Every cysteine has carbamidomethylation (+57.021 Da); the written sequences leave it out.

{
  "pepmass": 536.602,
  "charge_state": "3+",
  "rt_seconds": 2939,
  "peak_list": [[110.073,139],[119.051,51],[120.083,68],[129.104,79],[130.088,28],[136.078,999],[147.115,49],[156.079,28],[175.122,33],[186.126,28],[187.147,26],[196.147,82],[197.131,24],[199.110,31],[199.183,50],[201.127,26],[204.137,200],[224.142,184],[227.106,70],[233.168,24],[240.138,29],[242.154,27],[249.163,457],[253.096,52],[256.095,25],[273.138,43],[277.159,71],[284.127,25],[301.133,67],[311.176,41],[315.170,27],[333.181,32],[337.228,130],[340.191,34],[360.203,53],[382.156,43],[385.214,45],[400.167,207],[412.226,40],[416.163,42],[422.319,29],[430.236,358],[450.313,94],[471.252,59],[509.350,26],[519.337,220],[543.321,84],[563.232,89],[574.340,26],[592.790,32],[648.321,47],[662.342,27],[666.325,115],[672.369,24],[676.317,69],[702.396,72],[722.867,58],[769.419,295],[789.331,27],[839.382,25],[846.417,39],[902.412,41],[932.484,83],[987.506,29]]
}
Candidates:
- YLFDHYPELPEGK (0.99)
Chemical formula: C77H106N16O22
Theoretical neutral mass: 1606.7668 Da
Explained intensity: 72%
Cleavages seen: 11 of 12
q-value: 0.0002
From protein: Ribonuclease 3 (rnc, A0A2R8A0L4)
Position in protein: 62-74
Observed mass: 1606.784 Da
Annotation:
m/z 110.073: Imm-H
m/z 120.083: Imm-F
m/z 129.104: y1-18
m/z 130.088: y1-17
m/z 136.078: Imm-Y
m/z 147.115: y1
m/z 186.126: y2-18
m/z 199.110: int PE-28
m/z 204.137: y2
m/z 227.106: int PE
m/z 249.163: a2
m/z 253.096: int DH
m/z 273.138: int HY-28
m/z 277.159: b2
m/z 284.127: int PEG
m/z 301.133: int HY
m/z 315.170: y3-18
m/z 333.181: y3
m/z 340.191: int PEL
m/z 385.214: y7^2
m/z 400.167: int FDH
m/z 412.226: y4-18
m/z 416.163: int DHY
m/z 430.236: y4
m/z 543.321: y5
m/z 563.232: int FDHY
m/z 592.790: y10^2
m/z 648.321: a5
m/z 666.325: y11^2
m/z 672.369: y6
m/z 676.317: b5
m/z 722.867: y12^2
m/z 769.419: y7
m/z 839.382: b6
m/z 932.484: y8

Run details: The sample: material: bacterial cells; medium: meat simulation medium; time: exponential growth phase. Enzymatic digestion was performed using trypsin. Spectra were recorded on Q Exactive HF-X using HCD fragmentation.